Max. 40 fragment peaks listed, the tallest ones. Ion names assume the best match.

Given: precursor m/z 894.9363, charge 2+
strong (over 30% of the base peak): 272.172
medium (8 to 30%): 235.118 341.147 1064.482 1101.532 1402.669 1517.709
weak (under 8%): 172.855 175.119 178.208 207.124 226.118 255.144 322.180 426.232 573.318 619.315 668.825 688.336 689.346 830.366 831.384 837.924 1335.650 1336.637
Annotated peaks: 175.119 (y1) | 207.124 (int(PH-CO)) | 226.118 (int(PAG)) | 235.118 (int(PH)) | 255.144 (y2-NH3) | 272.172 (y2) | 341.147 (b4) | 573.318 (int(PAGLPH)) | 688.336 (b7) | 1101.532 (y11) | 1335.650 (y13) | 1402.669 (b15) | 1517.709 (b16)
ID: DPAGLPHPAGGGDLFDPR 0.90
Formula: C79H117N23O25 | Error: -0.6 ppm | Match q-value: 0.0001 | Taxon: Trichoplusia ni | Measured neutral mass: 1787.858 Da | Residues whose order the peaks leave open: D1-G4, P6-H7, P8-F15

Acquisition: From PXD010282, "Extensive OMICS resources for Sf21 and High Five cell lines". Organisms in this study: Spodoptera frugiperda and Trichoplusia ni. Conditions of this sample: strain: High Five; material: cells; extract: tryptic peptides, high pH reversed-phase prefractionated; method: MaxQuant Andromeda peak list, HCD FTMS. Enzyme: trypsin. Where isotope peaks gave a fragment's charge, it was converted to its singly charged m/z.